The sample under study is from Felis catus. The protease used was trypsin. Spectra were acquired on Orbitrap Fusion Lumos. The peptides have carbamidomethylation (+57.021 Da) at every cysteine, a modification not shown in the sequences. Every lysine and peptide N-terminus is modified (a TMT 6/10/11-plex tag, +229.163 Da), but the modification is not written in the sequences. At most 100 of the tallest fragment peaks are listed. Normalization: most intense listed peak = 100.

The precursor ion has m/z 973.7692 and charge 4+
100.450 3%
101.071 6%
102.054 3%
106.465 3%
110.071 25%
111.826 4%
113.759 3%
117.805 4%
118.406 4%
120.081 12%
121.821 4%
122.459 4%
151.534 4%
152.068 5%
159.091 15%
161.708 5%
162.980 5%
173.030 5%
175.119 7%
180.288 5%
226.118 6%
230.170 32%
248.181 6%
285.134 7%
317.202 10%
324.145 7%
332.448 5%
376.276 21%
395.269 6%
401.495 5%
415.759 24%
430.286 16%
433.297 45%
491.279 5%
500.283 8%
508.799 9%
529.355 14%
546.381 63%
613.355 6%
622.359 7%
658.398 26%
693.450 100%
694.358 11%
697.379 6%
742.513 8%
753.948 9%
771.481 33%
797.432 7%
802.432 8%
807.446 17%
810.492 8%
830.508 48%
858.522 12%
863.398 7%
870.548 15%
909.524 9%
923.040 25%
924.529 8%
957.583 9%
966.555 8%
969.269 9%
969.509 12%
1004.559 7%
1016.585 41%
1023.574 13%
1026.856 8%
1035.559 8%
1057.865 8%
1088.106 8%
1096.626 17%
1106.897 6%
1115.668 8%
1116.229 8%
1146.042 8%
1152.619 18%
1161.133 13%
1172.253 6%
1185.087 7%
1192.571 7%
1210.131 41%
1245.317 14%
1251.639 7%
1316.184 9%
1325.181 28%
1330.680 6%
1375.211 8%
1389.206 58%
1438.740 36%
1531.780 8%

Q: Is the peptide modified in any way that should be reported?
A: No, none.

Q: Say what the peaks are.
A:
- immonium Q, 101.071
- immonium E, 102.054
- immonium H, 110.071
- immonium F, 120.081
- immonium W, 159.091
- whole tag, 230.170
- HF internal, 285.134
- b(1)+, 317.202
- WH internal, 324.145
- y(1)+, 376.276
- y(5)++, 415.759
- b(2)+, 430.286
- y(2)+, 433.297
- y(6)-NH3++, 500.283
- y(6)++, 508.799
- b(3)+, 529.355
- y(3)+, 546.381
- y(8)++, 622.359
- b(4)+, 658.398
- y(4)+, 693.450
- b(5)+, 771.481
- y(5)+, 830.508
- b(12)++, 858.522
- b(6)+, 870.548
- b(13)++, 923.040
- b(7)+, 957.583
- b(14)++, 966.555
- p-H2O++++, 969.269
- p-NH3++++, 969.509
- y(6)+, 1016.585
- b(15)++, 1023.574
- b(16)++, 1088.106
- b(25)+++, 1116.229
- b(17)++, 1152.619
- b(18)++, 1210.131
- b(20)-H2O++, 1316.184
- b(20)++, 1325.181
- b(21)++, 1389.206
- b(22)++, 1438.740
- b(23)++, 1531.780

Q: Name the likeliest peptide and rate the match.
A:
1. SIVELVSSSLNKESNEEDTEQVWHFLGK [0.99]

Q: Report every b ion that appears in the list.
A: b1, b2, b3, b4, b5, b6, b7, b12, b13, b14, b15, b16, b17, b18, b20, b21, b22, b23 and b25.